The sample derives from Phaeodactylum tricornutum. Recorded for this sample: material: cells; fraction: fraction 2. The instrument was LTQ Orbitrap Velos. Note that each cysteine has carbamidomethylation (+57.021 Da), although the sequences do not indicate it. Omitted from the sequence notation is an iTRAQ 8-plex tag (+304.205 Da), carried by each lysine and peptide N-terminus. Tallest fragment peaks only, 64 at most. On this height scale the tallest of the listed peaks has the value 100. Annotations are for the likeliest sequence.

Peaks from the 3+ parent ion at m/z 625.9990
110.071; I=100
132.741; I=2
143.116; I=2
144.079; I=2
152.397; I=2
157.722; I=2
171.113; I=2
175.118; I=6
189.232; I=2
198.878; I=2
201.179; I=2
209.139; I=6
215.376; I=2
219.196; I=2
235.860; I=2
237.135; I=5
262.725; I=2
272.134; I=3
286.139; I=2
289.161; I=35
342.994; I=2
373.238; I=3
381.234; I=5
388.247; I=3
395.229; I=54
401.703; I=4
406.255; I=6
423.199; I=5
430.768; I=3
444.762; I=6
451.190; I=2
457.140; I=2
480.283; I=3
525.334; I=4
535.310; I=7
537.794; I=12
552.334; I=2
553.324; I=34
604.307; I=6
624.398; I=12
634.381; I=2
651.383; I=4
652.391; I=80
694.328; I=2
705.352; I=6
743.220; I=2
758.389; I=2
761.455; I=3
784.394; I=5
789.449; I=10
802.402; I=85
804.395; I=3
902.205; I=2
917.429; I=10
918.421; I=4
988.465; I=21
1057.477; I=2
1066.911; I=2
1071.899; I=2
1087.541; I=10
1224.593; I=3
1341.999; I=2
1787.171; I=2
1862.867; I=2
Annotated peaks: [(110.071, "imm. H"), (143.116, "internal VA-CO"), (171.113, "internal VA"), (175.118, "y1"), (209.139, "internal VH-CO"), (237.135, "internal VH"), (272.134, "y2-NH3"), (286.139, "internal VAD"), (289.161, "y2"), (395.229, "b4++"), (401.703, "y7++"), (406.255, "b1"), (423.199, "internal HVAD"), (444.762, "b5++"), (480.283, "b6++"), (525.334, "a2"), (535.310, "b2-H2O"), (537.794, "b7++"), (553.324, "b2"), (604.307, "y5"), (624.398, "a3"), (634.381, "b3-H2O"), (652.391, "b3"), (705.352, "y6"), (761.455, "a4"), (784.394, "y7-H2O"), (789.449, "b4"), (802.402, "y7"), (917.429, "y8"), (918.421, "y8 13C"), (988.465, "y9"), (1087.541, "y10"), (1224.593, "y11")]
Best candidate: TFVHVADPTSIDNR 99%
PTMs: only the fixed ones
Explained intensity: 89%
Observed mass: 1874.975 Da
Residues whose order the peaks leave open: S10-D12